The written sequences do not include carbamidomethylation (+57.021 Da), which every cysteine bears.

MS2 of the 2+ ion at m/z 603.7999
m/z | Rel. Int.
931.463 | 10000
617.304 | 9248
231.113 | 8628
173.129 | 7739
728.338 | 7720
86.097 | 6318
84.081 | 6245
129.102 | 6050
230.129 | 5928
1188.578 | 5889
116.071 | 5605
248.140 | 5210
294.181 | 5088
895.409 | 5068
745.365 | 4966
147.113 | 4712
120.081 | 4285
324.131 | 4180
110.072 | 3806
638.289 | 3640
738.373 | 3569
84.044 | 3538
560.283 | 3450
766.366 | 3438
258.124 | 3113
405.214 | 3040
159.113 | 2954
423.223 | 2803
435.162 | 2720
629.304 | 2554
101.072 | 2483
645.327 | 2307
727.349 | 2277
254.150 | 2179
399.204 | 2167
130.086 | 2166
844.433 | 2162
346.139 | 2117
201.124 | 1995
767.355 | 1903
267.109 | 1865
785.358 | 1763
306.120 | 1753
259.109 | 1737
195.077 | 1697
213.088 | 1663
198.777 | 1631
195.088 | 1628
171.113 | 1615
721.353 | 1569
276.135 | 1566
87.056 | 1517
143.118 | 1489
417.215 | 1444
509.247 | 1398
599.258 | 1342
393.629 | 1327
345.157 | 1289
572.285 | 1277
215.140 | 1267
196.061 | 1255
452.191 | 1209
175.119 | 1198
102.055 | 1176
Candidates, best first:
  QFSVQGHEFK	very strong
Mods: none | Molecular formula: C55H79N15O16 | Monoisotopic mass: 1205.5829 Da | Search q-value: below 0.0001 | From protein: 4-phosphoerythronate dehydrogenase (pdxB, A0A0B7GYK1) | Residues: 22-31 | Measured neutral mass: 1205.585 Da | Residues the ladder does not order: Q1-F2
Peak assignments:
y1 147.113
y2 294.181
y3 423.223
y4 560.283
y5 617.304
y6 745.365
y7 844.433
y8 931.463
b2 276.135
y1-H2O 129.102
y1-NH3 130.086
y3-H2O 405.214
y6-H2O 727.349
y6-NH3 728.338
b2-H2O 258.124
b2-NH3 259.109
b3-H2O 345.157
b3-NH3 346.139
b5-H2O 572.285
b6-H2O 629.304
b7-H2O 766.366
b7-NH3 767.355
b8-H2O 895.409
a1 101.072
a2 248.140
internal GH 195.088
internal HE 267.109
internal GHE-H2O 306.120
internal GHE 324.131
internal QGHE 452.191
Imm-E-H2O 84.044
Imm-K-NH3 84.081
Imm-E 102.055
Imm-H 110.072
Imm-F 120.081

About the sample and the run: Conditions of this sample: organism: Treponema phagedenis; material: cell pellet. Enzyme used for proteolysis: trypsin. The data come from Q Exactive.